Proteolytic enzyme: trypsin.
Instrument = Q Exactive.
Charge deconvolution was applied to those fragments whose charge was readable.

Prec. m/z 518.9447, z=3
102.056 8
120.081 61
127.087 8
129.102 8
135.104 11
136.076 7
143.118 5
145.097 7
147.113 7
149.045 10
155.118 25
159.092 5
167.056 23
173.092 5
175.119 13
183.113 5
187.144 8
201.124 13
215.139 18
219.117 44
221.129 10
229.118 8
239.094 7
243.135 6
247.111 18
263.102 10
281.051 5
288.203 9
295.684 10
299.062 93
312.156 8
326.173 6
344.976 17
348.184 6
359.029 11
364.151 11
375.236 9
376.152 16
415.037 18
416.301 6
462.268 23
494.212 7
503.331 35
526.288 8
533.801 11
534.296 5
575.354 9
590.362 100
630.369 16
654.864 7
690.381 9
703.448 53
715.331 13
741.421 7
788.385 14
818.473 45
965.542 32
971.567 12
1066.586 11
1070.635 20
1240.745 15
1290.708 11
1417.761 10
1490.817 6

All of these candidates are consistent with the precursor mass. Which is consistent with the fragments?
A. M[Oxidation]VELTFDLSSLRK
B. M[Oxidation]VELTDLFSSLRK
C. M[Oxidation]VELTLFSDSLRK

A, peptide M[Oxidation]VELTFDLSSLRK. A count of matched b and y ions gives 13 for A, 11 for B and 9 for C.

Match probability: 99%
Labelled peaks:
102.06 immonium E
120.08 immonium F
129.10 y1-H2O+
147.11 y1+
183.11 b2-CH4SO+
187.14 int. LT-CO
201.12 int. LS
215.14 int. LT
219.12 a2+
229.12 int. VE
243.14 int. EL
247.11 b2+
263.10 int. FD
295.68 y5++
312.16 b3-CH4SO+
364.15 int. TFD
376.15 b3+
416.30 y3+
503.33 y4+
526.29 b5-CH4SO+
533.80 y9++
590.36 y5+
654.86 y11++
703.45 y6+
788.39 b7-CH4SO+
818.47 y7+
965.54 y8+
1066.59 y9+
1290.71 y11-H2O+